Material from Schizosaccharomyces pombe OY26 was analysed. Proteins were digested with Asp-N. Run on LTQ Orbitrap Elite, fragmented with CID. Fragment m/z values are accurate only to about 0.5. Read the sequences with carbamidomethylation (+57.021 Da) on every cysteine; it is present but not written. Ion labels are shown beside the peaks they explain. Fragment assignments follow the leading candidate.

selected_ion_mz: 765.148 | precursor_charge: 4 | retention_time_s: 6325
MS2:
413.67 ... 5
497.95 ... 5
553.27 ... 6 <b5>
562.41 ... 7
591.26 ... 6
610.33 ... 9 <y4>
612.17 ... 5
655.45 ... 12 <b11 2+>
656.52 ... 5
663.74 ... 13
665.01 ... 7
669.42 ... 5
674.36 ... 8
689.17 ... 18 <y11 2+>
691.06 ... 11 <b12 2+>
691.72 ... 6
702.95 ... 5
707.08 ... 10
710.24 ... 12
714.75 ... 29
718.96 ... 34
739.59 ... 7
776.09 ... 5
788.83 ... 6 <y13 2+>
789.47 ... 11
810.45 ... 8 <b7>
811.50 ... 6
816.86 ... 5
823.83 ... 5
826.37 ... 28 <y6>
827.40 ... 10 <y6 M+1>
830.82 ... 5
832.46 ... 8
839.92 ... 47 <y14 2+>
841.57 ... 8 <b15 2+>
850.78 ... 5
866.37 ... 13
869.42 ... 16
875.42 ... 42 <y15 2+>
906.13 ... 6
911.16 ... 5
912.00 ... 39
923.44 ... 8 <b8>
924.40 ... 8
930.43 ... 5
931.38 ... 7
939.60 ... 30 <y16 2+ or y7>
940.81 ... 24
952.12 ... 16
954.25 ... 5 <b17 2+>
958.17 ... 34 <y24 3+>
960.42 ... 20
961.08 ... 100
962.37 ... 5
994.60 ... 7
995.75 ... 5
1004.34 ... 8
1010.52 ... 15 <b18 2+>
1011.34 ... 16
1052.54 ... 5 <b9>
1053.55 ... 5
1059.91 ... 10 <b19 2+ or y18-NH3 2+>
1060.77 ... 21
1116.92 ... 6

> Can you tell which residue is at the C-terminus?
Cysteine, i.e. C.

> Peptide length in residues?
The peptide is 26 residues long.

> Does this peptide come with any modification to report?
No modification to report.

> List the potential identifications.
* DAPLREQLEQEATSLPKIVLSERQFC: secure, 99%

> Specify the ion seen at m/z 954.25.
That peak, m/z 954.25, is b17 2+: the first 17 residues (DAPLREQLEQEATSLPK), charge 2+.

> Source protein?
Sulfate adenylyltransferase (sua1, P78937), residues 13 to 38.